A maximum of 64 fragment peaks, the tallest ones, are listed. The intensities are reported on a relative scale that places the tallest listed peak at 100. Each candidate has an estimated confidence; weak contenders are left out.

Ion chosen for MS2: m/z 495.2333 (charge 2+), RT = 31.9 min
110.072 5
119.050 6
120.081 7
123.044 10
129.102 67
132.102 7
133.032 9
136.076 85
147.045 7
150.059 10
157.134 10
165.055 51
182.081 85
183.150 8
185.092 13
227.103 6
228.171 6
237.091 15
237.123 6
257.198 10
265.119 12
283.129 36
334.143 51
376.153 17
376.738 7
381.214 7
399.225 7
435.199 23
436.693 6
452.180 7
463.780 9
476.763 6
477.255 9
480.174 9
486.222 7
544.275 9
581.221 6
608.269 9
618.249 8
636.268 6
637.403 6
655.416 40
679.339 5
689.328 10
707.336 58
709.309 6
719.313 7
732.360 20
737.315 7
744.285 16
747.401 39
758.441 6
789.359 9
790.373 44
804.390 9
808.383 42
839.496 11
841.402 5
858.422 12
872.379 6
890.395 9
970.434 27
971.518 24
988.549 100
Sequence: VKSDGGYTY
Probability: 0.99
Formula: C44H64N10O16
Theoretical neutral mass: 988.4502 Da
Error: +1.9 ppm
Share of listed intensity explained: 37%
Bond coverage: 5 of 8
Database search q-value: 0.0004
Protein's organism: Homo sapiens
Order not fixed by the main ion series: S3-G6
Matched peaks:
y1	182.081
y2	283.129
y8	890.395
b2	228.171
b6	544.275
b7	707.336
b8	808.383
y2-H2O	265.119
y7-H2O	744.285
y8-H2O	872.379
y8-H2O 2+	436.693
b7-H2O	689.328
b8-H2O	790.373
a7	679.339
prec-H2O 2+	486.222
immonium Y	136.076
Probable co-eluting peptide: KKPLSTPSM (2+, m/z 494.78): y1 150.059, y2 237.091, b2 257.198, y3 334.143, b6 655.416, y7 732.360, b8 839.496

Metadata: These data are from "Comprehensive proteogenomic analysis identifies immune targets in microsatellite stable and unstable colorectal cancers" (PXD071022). Sample source (organism): Homo sapiens. Sample conditions: material: primary tumor tissue (colon); clinical group: colorectal adenocarcinoma; extract: HLA class I peptides (W6/32 immunoprecipitation). A protease was not used on the sample before the peptides were measured. The peptides were measured on Orbitrap Ascend.